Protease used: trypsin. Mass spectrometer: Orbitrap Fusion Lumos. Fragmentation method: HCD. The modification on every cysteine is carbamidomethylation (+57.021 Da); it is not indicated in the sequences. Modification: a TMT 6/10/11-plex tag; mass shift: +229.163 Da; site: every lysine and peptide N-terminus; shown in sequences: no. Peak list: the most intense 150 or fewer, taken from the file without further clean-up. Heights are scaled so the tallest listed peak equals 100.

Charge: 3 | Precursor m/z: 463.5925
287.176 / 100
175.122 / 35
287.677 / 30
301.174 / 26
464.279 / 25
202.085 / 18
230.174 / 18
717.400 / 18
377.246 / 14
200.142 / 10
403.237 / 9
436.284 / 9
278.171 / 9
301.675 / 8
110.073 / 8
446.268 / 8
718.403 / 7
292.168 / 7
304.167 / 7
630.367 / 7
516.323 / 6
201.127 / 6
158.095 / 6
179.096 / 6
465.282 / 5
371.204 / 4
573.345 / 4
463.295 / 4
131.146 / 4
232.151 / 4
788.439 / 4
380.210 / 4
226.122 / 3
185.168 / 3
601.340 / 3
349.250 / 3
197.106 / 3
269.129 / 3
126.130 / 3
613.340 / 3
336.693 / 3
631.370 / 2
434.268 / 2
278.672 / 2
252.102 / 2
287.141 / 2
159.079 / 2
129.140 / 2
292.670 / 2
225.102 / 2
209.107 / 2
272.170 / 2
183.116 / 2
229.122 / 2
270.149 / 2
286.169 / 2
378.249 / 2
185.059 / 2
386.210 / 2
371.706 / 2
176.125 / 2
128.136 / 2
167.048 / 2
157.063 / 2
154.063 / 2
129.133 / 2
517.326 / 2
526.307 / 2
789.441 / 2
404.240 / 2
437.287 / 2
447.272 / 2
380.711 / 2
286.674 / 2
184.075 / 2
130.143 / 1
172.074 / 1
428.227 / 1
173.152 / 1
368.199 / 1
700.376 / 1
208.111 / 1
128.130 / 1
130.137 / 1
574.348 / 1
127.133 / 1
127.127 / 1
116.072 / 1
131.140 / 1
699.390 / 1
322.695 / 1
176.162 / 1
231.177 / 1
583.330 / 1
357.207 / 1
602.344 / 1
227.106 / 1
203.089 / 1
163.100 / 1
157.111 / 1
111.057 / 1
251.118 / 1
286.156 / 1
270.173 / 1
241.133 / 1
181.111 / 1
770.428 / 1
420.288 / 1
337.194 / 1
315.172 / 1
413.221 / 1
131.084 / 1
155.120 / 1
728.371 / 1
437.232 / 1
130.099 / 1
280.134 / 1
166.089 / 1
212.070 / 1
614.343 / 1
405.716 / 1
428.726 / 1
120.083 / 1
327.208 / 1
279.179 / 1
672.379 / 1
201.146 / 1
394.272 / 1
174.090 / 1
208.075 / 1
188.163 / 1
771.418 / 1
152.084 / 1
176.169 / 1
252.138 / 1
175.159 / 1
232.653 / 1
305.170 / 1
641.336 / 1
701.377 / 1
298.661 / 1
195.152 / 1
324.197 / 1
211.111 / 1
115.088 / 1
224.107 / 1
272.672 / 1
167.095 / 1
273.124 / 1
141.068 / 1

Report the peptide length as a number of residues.
The peptide is 10 residues long.

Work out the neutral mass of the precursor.
From (m/z − 1.00728) × 3 we get 1387.756 Da.

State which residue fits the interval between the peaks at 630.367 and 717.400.
Here the gap is 87.033, a match for serine (S) with its residue mass of 87.032.

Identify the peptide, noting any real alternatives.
{"FSHASNIVER": "near certain"}

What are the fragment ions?
110.073 (imm. H), 120.083 (imm. F), 126.130 (reporter ion), 127.127 (reporter ion), 127.133 (reporter ion), 128.130 (reporter ion), 128.136 (reporter ion), 129.133 (reporter ion), 129.140 (reporter ion), 130.137 (reporter ion), 130.143 (reporter ion), 131.084 (AS-CO internal), 131.140 (reporter ion), 131.146 (reporter ion), 141.068 (AS-H2O internal), 157.111 (y1-H2O), 158.095 (y1-NH3), 159.079 (AS internal), 174.090 (SN-CO internal), 175.122 (y1), 176.125 (y1 isotope), 181.111 (HA-CO internal), 184.075 (SN-H2O internal), 197.106 (SH-CO internal), 201.127 (VE-CO internal), 202.085 (SN internal), 203.089 (SN internal isotope), 209.107 (HA internal), 211.111 (VE-H2O internal), 225.102 (SH internal), 229.122 (VE internal), 230.174 (whole tag), 231.177 (whole tag isotope), 273.124 (ASN internal), 286.156 (y2-H2O), 287.141 (y2-NH3), 292.168 (b3-H2O 2+), 292.670 (b3-H2O 2+ isotope), 301.174 (b3 2+), 301.675 (b3 2+ isotope), 304.167 (y2), 305.170 (y2 isotope), 315.172 (SNI internal), 327.208 (NIV internal), 336.693 (b4 2+), 337.194 (b4 2+ isotope), 349.250 (a1), 371.204 (b5-H2O 2+), 371.706 (b5-H2O 2+ isotope), 377.246 (b1), 378.249 (b1 isotope), 380.210 (b5 2+), 380.711 (b5 2+ isotope), 386.210 (y3-NH3), 403.237 (y3), 404.240 (y3 isotope), 428.227 (b6-H2O 2+), 428.726 (b6-H2O 2+ isotope), 436.284 (a2), 437.232 (b6 2+), 437.287 (a2 isotope), 446.268 (b2-H2O), 447.272 (b2-H2O isotope), 516.323 (y4), 517.326 (y4 isotope), 573.345 (a3), 574.348 (a3 isotope), 583.330 (b3-H2O), 601.340 (b3), 602.344 (b3 isotope), 613.340 (y5-NH3), 614.343 (y5-NH3 isotope), 630.367 (y5), 631.370 (y5 isotope), 672.379 (b4), 699.390 (y6-H2O), 700.376 (y6-NH3), 701.377 (y6-NH3 isotope), 717.400 (y6), 718.403 (y6 isotope), 770.428 (y7-H2O), 771.418 (y7-NH3), 788.439 (y7), 789.441 (y7 isotope)

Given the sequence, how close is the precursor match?
The m/z calculates to 463.5876, so the error is +10.5 ppm.

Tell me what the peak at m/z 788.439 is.
Assignment for m/z 788.439: y7, i.e. the last 7 residues (ASNIVER), charge 1+.

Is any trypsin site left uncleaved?
No site was missed.

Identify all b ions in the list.
b1, b3, b4, b5 and b6.